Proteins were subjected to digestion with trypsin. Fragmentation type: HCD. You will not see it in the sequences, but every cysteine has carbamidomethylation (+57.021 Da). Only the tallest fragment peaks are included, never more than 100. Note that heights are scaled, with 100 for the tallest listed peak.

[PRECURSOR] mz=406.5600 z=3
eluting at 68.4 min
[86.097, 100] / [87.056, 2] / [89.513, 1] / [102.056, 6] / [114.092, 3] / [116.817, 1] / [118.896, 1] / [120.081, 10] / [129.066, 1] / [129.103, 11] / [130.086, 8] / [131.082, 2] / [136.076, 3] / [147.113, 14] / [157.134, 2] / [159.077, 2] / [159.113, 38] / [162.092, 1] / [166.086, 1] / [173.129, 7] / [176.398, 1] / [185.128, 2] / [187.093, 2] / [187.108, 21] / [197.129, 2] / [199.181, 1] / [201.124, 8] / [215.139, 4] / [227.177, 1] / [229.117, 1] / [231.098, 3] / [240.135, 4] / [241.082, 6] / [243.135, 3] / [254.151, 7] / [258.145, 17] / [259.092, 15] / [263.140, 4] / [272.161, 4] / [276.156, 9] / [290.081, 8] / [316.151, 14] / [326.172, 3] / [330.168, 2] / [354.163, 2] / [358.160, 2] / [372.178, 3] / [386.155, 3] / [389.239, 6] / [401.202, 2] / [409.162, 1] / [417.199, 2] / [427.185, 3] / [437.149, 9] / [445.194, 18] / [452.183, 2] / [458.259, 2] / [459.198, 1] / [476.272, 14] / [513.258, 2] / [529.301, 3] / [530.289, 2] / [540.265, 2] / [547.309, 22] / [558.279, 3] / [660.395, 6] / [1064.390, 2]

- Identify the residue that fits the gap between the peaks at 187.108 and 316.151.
  With a residue mass of 129.043, glutamate (E) matches the gap of 129.043.

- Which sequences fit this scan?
  - SVEEILASLEK (0.99)

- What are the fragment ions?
  86.10 = Imm-L/I, 159.11 = a2, 547.31 = y5, 187.11 = b2, 445.19 = b4, 258.15 = y2-H2O, 259.09 = int EE, 316.15 = b3, 476.27 = y4, 147.11 = y1, 129.10 = y1-H2O, 276.16 = y2, 130.09 = y1-NH3, 201.12 = int SL, 173.13 = int SL-CO, 254.15 = int LAS-H2O, 389.24 = y3, 660.40 = y6, 102.06 = Imm-E, 241.08 = int EE-H2O, 215.14 = int EI-CO, 272.16 = int LAS, 372.18 = int EEI, 529.30 = y5-H2O, 558.28 = b5, 427.19 = b4-H2O, 231.10 = int EE-CO, 243.14 = int EI, 458.26 = y4-H2O, 358.16 = int VEE, 330.17 = int SLE, 417.20 = a4, 540.27 = b5-H2O, 131.08 = int AS-CO, 401.20 = int ASLE, 157.13 = int LA-CO, 185.13 = int LA, 159.08 = int AS, 199.18 = int IL-CO, 229.12 = int VE, 227.18 = int IL

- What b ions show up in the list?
  b2, b3, b4 and b5.

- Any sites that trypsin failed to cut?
  No.

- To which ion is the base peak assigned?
  What appears at m/z 86.097 is Imm-L/I, namely the immonium ion of leucine or isoleucine.

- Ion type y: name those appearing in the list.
  y1, y2, y3, y4, y5 and y6.